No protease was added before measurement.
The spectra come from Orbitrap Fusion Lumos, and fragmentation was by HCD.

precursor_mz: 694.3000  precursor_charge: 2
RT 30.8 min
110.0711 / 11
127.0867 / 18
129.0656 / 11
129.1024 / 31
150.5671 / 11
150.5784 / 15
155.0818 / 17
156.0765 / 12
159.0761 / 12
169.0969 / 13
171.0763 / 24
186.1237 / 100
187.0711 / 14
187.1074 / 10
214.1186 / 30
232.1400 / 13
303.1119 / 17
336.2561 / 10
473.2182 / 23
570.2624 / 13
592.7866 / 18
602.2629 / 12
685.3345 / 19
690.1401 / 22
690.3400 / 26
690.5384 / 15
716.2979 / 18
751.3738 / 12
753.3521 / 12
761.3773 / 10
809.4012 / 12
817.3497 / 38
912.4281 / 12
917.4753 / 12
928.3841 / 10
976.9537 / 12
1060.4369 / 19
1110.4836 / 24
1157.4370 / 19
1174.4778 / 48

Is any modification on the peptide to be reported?
Yes, as follows: oxidation on M11.

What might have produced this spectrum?
#1 NVNDQTNEGIM(ox)H (99%)

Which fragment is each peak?
110.0711 -> H immonium; 156.0765 -> y1+; 159.0761 -> int EG-CO; 186.1237 -> a2+; 187.0711 -> int EG; 214.1186 -> b2+; 303.1119 -> y2+; 473.2182 -> y4+; 602.2629 -> y5+; 716.2979 -> y6+; 753.3521 -> y7-CH4SO+; 817.3497 -> y7+; 928.3841 -> y8-NH3+; 1060.4369 -> y9+; 1110.4836 -> y10-CH4SO+; 1174.4778 -> y10+

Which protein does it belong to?
Carbamoyl-phosphate synthase [ammonia], mitochondrial (CPS1, P31327), residues 355 to 366.